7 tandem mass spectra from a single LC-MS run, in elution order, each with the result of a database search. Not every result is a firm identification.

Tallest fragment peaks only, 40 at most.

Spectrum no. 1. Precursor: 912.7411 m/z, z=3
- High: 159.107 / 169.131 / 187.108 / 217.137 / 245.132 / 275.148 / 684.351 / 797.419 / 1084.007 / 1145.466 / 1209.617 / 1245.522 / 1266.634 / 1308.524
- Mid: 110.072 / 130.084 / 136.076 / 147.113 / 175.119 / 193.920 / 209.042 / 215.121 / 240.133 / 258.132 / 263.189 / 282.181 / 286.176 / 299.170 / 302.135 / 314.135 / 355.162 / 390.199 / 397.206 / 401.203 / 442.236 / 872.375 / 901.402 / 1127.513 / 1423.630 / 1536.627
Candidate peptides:
* IMSC(mmts)SPESQGTTEAPDKEPAPAADQK selected as M+2 0.90
Peak labels: 130.084 y1-NH3, 147.113 y1, 217.137 a2, 240.133 internal-APA, 245.132 b2, 258.132 y5-NH3++, 302.135 internal-TEA, 314.135 internal-SPE, 355.162 internal-PAAD, 390.199 y3, 797.419 y8, 1084.007 y21++, 1127.513 y22++, 1266.634 y12

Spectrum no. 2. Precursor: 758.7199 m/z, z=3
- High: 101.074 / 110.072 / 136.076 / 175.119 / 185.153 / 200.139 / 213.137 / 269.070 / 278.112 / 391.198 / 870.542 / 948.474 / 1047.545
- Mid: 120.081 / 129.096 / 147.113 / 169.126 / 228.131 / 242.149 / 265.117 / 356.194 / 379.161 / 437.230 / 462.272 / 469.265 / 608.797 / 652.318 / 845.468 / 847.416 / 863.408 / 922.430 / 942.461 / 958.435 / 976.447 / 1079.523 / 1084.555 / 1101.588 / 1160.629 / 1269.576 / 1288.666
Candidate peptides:
* DGTHTVTYTPVQQGNLEVSVK selected as M+1 0.60
Peak labels: 110.072 imm(H), 136.076 imm(Y), 147.113 y1, 356.194 internal-VQQ, 845.468 y8, 958.435 b9-H2O, 976.447 b9, 1084.555 y10-NH3, 1101.588 y10

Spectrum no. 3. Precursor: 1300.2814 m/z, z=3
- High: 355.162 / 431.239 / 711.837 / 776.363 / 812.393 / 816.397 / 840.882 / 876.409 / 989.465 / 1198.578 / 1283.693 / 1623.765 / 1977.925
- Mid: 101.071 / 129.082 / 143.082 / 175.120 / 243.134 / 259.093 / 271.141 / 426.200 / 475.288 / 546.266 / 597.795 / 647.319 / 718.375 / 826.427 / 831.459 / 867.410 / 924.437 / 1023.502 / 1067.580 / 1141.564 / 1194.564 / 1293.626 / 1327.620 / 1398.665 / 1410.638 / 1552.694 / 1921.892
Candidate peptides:
* AAQPPVKDEEEVEEEAAVPEQPQAEGPEVGGGVN(deam)GAQR 0.90
Peak labels: 101.071 imm(Q), 143.082 b2, 175.120 y1, 259.093 internal-EE, 271.141 b3, 355.162 internal-PEQ, 426.200 internal-PQAE, 431.239 y4, 546.266 y5, 597.795 b11++, 647.319 b12++, 711.837 b13++, 776.363 b14++, 812.393 y17++, 816.397 y9, 840.882 b15++, 867.410 b16-H2O++, 876.409 b16++, 989.465 y20++, 1141.564 y12, 1194.564 b11, 1198.578 y13, 1293.626 b12, 1327.620 y14, 1398.665 y15, 1623.765 y17, 1921.892 b18, 1977.925 y20

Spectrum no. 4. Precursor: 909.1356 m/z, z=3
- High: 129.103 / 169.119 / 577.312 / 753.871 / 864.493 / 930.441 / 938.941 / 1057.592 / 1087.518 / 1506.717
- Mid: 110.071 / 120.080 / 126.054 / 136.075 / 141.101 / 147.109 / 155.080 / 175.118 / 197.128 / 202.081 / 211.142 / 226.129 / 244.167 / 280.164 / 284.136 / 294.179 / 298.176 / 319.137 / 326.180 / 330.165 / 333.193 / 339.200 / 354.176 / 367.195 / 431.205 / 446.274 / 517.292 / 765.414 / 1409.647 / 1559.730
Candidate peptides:
* IPIQGNAAVPGAQPPAGDEHAFLGGNPK selected as M+2 0.60
Peak labels: 110.071 imm(H), 120.080 imm(F), 129.103 y1-H2O, 147.109 y1, 211.142 b2, 244.167 y2, 339.200 internal-PIQ, 354.176 internal-PGAQ, 753.871 y15++, 765.414 b8, 864.493 b9, 930.441 y19++, 1409.647 y14, 1506.717 y15

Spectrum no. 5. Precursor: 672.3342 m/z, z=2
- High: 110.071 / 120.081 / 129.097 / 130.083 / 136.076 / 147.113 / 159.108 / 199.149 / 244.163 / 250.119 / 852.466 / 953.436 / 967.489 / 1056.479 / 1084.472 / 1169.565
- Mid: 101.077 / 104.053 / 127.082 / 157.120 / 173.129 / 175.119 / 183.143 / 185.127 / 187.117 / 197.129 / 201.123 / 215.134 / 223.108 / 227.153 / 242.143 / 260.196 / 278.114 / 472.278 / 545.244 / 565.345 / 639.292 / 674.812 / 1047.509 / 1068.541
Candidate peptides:
* GAFTGEISPAMIK plus a sodium ion in place of a proton (+21.982 Da), site not determined 0.35
Peak labels: 104.053 imm(M), 120.081 imm(F), 147.113 y1, 260.196 y2, 953.436 b10, 967.489 y9, 1056.479 a11, 1068.541 y10, 1084.472 b11

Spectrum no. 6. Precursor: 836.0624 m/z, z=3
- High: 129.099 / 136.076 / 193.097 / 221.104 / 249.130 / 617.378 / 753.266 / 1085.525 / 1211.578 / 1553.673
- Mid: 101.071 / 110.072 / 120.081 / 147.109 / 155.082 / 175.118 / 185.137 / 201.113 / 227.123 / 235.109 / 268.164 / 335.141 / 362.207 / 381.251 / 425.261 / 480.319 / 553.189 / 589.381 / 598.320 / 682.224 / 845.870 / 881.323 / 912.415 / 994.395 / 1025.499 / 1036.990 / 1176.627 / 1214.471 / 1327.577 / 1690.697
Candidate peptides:
* GYNPGLLVHPELGYLQAEGC(mmts)GDR selected as M+2 0.99
Peak labels: 101.071 imm(Q), 110.072 imm(H), 136.076 imm(Y), 155.082 internal-PG, 175.118 y1, 193.097 a2, 268.164 internal-PGL, 335.141 b3, 381.251 internal-PGLL, 480.319 internal-PGLLV, 553.189 y5, 617.378 internal-PGLLVH, 682.224 y6, 753.266 y7, 845.870 y15++, 881.323 y8, 994.395 y9, 1036.990 y19++, 1085.525 y20++, 1214.471 y11, 1327.577 y12, 1553.673 y14

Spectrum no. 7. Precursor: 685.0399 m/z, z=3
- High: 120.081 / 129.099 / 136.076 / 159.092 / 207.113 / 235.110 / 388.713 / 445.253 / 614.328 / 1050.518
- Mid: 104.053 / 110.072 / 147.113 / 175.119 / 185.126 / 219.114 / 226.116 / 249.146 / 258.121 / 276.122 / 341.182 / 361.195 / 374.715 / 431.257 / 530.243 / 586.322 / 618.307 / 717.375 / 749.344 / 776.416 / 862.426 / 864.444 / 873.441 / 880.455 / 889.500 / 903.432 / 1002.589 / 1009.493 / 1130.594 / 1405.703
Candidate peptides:
* VRPHTGQLLWFLDEAAAK selected as M+1 0.90
Peak labels: 110.072 imm(H), 120.081 b2-NH3++, 147.113 y1, 159.092 imm(W), 388.713 b7++, 445.253 b8++, 586.322 b10-NH3++, 717.375 y7, 776.416 b7, 864.444 y8, 889.500 b8, 1002.589 b9, 1050.518 y9

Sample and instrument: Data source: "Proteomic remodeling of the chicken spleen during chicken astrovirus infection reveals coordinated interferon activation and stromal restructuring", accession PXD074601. The sample is from Gallus gallus. Experimental condition: strain: specific-pathogen-free White Leghorn; material: spleen; time: 4 days post-infection. Protease: trypsin. These spectra were measured on Q Exactive.